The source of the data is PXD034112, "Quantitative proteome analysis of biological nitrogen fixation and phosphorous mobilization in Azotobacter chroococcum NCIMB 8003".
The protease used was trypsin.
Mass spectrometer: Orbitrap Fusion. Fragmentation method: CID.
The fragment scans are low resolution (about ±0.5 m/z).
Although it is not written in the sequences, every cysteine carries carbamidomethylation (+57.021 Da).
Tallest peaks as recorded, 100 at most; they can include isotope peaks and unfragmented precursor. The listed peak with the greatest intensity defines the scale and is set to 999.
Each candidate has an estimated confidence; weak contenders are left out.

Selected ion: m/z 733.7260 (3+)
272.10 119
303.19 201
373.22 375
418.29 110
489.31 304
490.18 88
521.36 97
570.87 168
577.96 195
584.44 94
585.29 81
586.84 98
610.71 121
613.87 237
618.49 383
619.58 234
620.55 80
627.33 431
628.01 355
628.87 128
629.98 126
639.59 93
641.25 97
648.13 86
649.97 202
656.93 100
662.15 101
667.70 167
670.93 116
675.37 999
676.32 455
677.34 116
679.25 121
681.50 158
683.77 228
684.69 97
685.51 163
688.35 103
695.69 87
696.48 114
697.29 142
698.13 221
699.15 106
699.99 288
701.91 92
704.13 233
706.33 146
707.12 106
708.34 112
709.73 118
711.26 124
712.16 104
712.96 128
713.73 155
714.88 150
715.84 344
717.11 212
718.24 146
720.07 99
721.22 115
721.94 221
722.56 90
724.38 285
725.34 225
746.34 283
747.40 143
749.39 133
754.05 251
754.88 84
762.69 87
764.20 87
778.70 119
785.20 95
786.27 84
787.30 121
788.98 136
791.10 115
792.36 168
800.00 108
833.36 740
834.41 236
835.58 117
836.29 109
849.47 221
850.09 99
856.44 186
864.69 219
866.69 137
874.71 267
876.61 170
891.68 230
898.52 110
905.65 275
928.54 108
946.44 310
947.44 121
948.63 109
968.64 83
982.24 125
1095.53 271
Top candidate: TRDVAELIGAQVLSAGEADQR, 99%
PTMs: none; Elemental formula: C91H155N29O34; Error: +12.3 ppm; Precursor neutral mass: 2198.156 Da; Residues the ladder does not order: T1-D3, A5-I8, G9-Q11, G16-E17, Q20-R21
Interpreted peaks:
303.19  y2
373.22  b3
418.29  y3
489.31  y4
490.18  y4 13C
577.96  b11(2+)
618.49  y5 or b12-H2O(2+)
627.33  b12(2+)
675.37  y6
676.32  y6 13C
746.34  y7
747.40  y7 13C
833.36  y8
834.41  y8 13C
864.69  y17(2+)
891.68  b18(2+)
898.52  b8
946.44  y9
947.44  y9 13C